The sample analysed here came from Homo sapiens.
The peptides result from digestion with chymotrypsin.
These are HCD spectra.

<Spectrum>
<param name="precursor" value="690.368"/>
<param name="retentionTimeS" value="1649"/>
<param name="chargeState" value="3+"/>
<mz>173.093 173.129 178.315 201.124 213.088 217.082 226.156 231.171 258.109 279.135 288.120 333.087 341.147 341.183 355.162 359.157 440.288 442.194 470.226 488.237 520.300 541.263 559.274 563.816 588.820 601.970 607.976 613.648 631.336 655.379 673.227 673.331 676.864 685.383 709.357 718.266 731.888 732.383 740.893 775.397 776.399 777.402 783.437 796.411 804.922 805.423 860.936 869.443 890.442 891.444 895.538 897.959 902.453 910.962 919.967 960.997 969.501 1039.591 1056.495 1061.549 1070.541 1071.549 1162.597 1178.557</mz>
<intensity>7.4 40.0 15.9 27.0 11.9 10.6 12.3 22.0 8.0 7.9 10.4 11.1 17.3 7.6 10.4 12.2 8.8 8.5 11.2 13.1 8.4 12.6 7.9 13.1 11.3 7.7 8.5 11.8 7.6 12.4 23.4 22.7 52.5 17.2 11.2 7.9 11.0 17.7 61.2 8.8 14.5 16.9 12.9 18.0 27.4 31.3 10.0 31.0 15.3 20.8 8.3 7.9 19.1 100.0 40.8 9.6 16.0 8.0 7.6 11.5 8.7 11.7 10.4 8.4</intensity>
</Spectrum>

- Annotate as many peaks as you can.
  231.171 y2, 226.156 b2, 440.288 b4, 655.379 b6, 783.437 b7, 1039.591 b9, 520.300 b9(2+), 563.816 b10(2+), 676.864 b12(2+), 740.893 b13(2+), 804.922 b14(2+), 869.443 b15(2+), 919.967 b16(2+), 969.501 b17(2+), 731.888 b13-H2O(2+), 732.383 b13-NH3(2+), 796.411 b14-NH3(2+), 860.936 b15-NH3(2+), 910.962 b16-H2O(2+), 960.997 b17-NH3(2+), 173.129 int. LS-CO, 201.124 int. LS, 258.109 int. EQ, 341.147 int. QET-H2O, 355.162 int. PEQ, 359.157 int. QET, 442.194 int. SPEQ, 805.423 b14(2+) M+1

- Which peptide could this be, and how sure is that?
  KPTLSQQQKSPEQQETVL
Est. probability: 0.98
Lower-ranked matches: n/a

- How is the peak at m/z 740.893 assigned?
  m/z 740.893: b13(2+), the first 13 residues (KPTLSQQQKSPEQ), charge 2+.

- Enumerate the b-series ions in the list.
  b2, b4, b6, b7, b9, b10, b12, b13, b14, b15, b16 and b17.

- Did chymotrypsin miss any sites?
  Missed cleavage count: 1; located after L4.

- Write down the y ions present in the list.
  y2.